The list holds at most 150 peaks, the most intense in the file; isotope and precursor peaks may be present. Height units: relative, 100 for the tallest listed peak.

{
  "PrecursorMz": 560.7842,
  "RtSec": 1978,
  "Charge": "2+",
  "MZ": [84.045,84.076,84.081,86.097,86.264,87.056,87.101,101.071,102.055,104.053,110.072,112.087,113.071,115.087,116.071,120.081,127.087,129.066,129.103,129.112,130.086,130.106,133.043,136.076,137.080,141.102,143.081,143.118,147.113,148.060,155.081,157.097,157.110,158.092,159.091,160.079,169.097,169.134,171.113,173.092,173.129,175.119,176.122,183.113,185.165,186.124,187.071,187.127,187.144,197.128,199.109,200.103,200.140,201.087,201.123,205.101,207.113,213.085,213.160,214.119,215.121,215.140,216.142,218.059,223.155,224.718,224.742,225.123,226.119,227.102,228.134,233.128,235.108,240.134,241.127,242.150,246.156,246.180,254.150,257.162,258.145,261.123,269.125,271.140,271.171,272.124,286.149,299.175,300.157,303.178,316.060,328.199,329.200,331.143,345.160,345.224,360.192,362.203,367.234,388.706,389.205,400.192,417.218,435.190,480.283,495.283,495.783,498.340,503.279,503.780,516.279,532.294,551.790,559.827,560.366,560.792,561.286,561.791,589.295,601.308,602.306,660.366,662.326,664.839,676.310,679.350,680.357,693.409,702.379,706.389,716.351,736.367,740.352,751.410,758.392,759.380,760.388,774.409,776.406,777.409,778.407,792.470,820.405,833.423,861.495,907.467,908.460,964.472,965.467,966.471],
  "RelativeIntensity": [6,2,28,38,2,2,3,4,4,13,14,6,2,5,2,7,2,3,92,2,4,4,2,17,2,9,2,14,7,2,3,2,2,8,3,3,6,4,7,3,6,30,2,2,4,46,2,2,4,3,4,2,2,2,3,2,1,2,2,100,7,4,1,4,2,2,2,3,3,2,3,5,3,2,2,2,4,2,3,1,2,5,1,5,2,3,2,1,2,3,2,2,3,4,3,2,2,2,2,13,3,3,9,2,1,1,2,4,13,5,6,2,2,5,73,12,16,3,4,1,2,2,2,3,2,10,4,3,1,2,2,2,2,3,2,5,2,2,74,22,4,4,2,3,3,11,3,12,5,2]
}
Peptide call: (+57.02)-VGMPYVNQR
Confidence: very likely
Calculated monoisotopic mass: 1119.5495 Da
Precursor error: +3.9 ppm
Matched intensity: 52%
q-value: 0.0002
Protein match: Small ribosomal subunit protein uS2 (rpsB, A0ABY6ICF2)
Protein's organism: Streptomyces peucetius
Observed mass: 1119.554 Da
Assignments: 84.045 imm. Q-NH3 | 87.056 imm. N | 101.071 imm. Q | 104.053 imm. M | 112.087 imm. R-NH3 | 129.103 a1 | 130.106 a1 iso1 | 136.076 imm. Y | 137.080 imm. Y iso1 | 157.097 b1 | 157.110 y1-H2O | 158.092 y1-NH3 | 175.119 y1 | 176.122 y1 iso1 | 186.124 a2 | 187.127 a2 iso1 | 214.119 b2 | 215.121 b2 iso1 | 233.128 PY-CO internal | 261.123 PY internal | 286.149 y2-NH3 | 303.178 y2 | 345.160 b3 | 360.192 PYV internal | 388.706 y6^2 | 389.205 y6^2 iso1 | 400.192 y3-NH3 | 417.218 y3 | 662.326 y5-NH3 | 679.350 y5 | 680.357 y5 iso1 | 759.380 y6-NH3 | 760.388 y6-NH3 iso1 | 776.406 y6 | 777.409 y6 iso1 | 778.407 y6 iso2 | 964.472 y8 | 965.467 y8 iso1 | 966.471 y8 iso2

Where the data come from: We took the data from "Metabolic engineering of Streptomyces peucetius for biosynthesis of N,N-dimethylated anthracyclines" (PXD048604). Species of origin: Streptomyces peucetius subsp. caesius. Protease used: trypsin. Measured on Q Exactive HF (HCD).